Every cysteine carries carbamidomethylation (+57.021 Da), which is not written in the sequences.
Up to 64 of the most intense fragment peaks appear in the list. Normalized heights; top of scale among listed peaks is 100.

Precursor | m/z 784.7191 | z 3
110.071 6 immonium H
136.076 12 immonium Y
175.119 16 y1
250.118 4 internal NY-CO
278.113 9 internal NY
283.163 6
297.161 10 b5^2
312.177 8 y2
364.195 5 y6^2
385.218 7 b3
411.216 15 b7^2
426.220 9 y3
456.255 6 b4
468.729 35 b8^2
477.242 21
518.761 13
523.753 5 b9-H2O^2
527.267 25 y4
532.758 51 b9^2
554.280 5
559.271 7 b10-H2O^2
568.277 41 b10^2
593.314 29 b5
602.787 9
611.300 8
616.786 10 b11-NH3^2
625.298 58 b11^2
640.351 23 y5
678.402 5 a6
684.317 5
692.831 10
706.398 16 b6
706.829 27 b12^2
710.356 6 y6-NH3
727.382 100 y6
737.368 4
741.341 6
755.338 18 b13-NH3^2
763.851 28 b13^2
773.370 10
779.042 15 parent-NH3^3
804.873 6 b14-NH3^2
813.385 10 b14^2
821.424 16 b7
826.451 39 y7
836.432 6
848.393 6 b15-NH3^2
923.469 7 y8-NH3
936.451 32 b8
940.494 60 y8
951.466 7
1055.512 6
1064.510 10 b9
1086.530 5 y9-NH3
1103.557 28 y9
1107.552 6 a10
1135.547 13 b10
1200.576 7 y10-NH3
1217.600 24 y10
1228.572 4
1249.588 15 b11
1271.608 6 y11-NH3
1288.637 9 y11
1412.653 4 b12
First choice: IRDAHLDDQANYNVSLTNHR
P(correct): 99%
Chemical formula: C98H154N34O34
Calculated monoisotopic mass: 2351.1367 Da
Precursor mass error: -0.5 ppm
Share of listed intensity explained: 88%
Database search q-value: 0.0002
Species: Homo sapiens
Precursor neutral mass: 2351.135 Da
Stretches of unproven order: I1-D3

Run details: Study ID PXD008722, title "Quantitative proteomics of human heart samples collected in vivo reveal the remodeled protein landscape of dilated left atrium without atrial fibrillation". The sample was sourced from Homo sapiens. Conditions of this sample: material: right atrium biopsy; clinical group: mitral valve regurgitation; fraction: 8. Proteins were cut into peptides with trypsin. Fragmentation was carried out by HCD, with Q Exactive as the instrument.